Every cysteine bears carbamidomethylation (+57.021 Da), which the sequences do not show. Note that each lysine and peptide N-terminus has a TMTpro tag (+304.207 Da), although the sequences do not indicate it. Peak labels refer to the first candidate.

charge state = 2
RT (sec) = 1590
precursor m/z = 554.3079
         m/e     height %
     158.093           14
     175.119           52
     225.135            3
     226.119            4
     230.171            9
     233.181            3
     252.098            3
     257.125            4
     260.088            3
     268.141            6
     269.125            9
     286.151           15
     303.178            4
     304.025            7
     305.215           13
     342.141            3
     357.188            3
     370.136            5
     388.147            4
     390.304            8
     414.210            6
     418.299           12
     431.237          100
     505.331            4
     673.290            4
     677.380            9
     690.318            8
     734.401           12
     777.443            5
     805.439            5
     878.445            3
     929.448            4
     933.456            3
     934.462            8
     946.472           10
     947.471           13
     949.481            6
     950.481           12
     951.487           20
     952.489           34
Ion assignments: 175.119 y1, 303.178 y2, 431.237 y4, 690.318 y7, 418.299 b1, 505.331 b2, 677.380 b4, 734.401 b5, 805.439 b6, 158.093 y1-NH3, 286.151 y2-NH3, 357.188 y3-NH3, 414.210 y4-NH3, 673.290 y7-NH3, 390.304 a1, 777.443 a6, 257.125 int GAQ, 260.088 int SGD, 305.215 whole tag
Best hit: ISGDGAQR
Certainty: firm, 99%
Molecular formula: C39[13C]7H79N13[15N]2O16; Bonds covered: 6 of 7; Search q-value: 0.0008; Neutral mass: 1106.601 Da; Termini: one end was not made by the enzyme

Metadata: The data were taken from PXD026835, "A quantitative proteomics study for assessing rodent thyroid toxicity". The specimen is from Rattus norvegicus. Tissue lysed in RIPA buffer with inhibitors; SP3 digestion with trypsin; TMTpro 16-plex labelling; two fractions; nano-LC (UltiMate 3000, NanoMate ESI) on Q Exactive HF, top-15 data-dependent acquisition. The sample: strain: Wistar (RjHan:WI), male; material: liver; fraction: 1. Proteins were digested with trypsin. The measurements used Q Exactive HF as the mass spectrometer and HCD for fragmentation.